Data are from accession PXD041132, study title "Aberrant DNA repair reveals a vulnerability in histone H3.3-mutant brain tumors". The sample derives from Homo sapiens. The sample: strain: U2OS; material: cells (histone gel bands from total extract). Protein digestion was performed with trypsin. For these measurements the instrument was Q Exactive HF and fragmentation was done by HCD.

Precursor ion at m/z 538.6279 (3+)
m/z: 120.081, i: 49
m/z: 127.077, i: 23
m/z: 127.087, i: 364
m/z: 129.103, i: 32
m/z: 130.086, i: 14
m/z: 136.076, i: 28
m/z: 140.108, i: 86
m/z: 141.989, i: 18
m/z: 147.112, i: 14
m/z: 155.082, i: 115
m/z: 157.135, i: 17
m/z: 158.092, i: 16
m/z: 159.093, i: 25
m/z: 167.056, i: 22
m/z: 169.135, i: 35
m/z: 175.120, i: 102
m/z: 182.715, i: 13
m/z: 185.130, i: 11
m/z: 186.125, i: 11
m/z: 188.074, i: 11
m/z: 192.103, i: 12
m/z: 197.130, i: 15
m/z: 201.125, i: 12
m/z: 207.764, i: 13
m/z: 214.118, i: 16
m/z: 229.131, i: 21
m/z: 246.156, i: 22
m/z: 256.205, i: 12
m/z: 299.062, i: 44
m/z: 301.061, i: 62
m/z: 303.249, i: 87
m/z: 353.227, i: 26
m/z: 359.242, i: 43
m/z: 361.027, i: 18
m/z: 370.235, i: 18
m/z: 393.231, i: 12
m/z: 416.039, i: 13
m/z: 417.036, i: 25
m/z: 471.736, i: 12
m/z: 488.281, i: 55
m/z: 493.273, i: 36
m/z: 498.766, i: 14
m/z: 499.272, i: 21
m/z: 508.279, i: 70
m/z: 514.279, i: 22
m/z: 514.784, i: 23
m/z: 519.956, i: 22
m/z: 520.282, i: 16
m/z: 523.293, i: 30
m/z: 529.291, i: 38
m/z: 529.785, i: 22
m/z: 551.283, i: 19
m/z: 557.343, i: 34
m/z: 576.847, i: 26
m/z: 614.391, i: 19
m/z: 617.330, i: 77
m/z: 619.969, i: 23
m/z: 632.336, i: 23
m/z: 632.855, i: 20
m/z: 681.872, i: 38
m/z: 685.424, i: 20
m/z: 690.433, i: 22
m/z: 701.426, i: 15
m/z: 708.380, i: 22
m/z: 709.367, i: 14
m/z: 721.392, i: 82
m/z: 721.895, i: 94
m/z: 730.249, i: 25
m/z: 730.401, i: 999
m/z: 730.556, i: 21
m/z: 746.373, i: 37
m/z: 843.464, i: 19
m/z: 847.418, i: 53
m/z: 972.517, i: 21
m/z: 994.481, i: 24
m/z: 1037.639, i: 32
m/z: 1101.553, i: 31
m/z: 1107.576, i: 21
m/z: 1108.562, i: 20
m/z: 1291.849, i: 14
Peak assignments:
y1+ +R	175.12
y2+ +A	246.16
y3+ +L	359.24
y4+ +E	488.28
y5+ +E	617.33
y6+ +E	746.37
y7+ +T	847.42
y8+ +F	994.48
y9+ +L	1107.58
y10++ +R	632.34
y11++ +V	681.87
y12++ +P	730.40
b2+ +GP	155.08
b9++	499.27
y1-NH3+	158.09
y2-NH3+	229.13
y12-H2O++	721.39
y12-NH3++	721.90
b10-H2O+	1108.56
a2+	127.09
int(LA-CO)	157.14
int(PV-CO)	169.14
int(LA)	185.13
int(PV)	197.13
Imm-F	120.08
Candidate: GPPVRLFTEEELAR (confidence 99%)
Modifications: none; Bonds covered: 12 of 13; Residues whose order the peaks leave open: G1-P2